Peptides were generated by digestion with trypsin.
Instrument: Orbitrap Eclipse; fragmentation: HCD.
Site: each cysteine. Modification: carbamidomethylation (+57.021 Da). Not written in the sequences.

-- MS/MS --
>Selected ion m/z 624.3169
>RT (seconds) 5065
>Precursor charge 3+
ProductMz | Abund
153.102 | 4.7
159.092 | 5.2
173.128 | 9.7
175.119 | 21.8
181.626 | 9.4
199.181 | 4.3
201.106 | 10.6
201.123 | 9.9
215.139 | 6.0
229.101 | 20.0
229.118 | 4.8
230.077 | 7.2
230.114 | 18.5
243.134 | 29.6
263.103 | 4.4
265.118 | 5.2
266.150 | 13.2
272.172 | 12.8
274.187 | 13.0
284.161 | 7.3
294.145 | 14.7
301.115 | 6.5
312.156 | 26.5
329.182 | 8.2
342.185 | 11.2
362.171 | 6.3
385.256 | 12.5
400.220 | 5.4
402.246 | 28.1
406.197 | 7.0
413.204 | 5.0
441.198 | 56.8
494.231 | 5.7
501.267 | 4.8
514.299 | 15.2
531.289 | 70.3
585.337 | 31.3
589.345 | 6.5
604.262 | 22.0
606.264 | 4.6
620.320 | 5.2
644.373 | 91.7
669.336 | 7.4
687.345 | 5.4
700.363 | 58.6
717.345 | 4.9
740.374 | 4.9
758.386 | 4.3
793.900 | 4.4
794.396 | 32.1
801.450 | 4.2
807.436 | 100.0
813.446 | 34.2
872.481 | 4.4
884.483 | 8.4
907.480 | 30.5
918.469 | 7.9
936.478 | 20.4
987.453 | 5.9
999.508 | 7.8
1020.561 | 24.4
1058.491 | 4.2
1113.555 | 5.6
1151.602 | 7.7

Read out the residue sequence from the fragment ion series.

Precursor: m/z 624.3169; charge: 3+; neutral mass: 1869.929 Da.

In the y series, reading runs from the C-terminus and begins at water plus a proton (19.018):
y1 175.119: +156.101 = R
y2 272.172: +97.053 = P
y3 385.256: +113.084 = L/I
y4 514.299: +129.043 = E
y5 585.337: +71.038 = A
y6 700.363: +115.026 = D
y7 813.446: +113.083 = L/I
y8 884.483: +71.037 = A
y9 999.508: +115.025 = D
y10 1113.555: +114.047 = N
The last y ion falls 757.38 short of MH+, which corresponds to an open gap

b series, N-terminal residue first, counted from a proton (1.007):
b2 230.114: +229.107 = a gap, perhaps Q + T
b3 329.182: +99.068 = V
b4 400.220: +71.038 = A
b5 501.267: +101.047 = T
b6 687.345: +186.078 = W
b7 758.386: +71.041 = A
b9 987.453: +229.067 = a gap, perhaps D + N
b10 1058.491: +71.038 = A

Putting the steps together: {229.107}VATWANDALDAELPR. This is not a full sequence. L is written for L/I.

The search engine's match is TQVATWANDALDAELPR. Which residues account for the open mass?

TQ weighs 229.106, for the gap of 229.107.
The whole peptide comes to 1869.922 Da, against 1869.929 measured.

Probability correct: 0.99
Fragment ions:
159.09 → Imm-W
175.12 → y1
230.11 → b2
272.17 → y2
301.12 → AND internal
312.16 → b3-NH3
329.18 → b3
385.26 → y3
400.22 → b4
501.27 → b5
514.30 → y4
585.34 → y5
669.34 → b6-H2O
687.35 → b6
700.36 → y6
740.37 → b7-H2O
758.39 → b7
813.45 → y7
884.48 → y8
987.45 → b9
999.51 → y9
1058.49 → b10
1113.56 → y10
Looks chimeric with: PMILGYWNVR/2 at m/z 624.83, with b2 229.10, y2 274.19, b3 342.19, y6 794.40, y7 907.48, y8 1020.56, y9 1151.60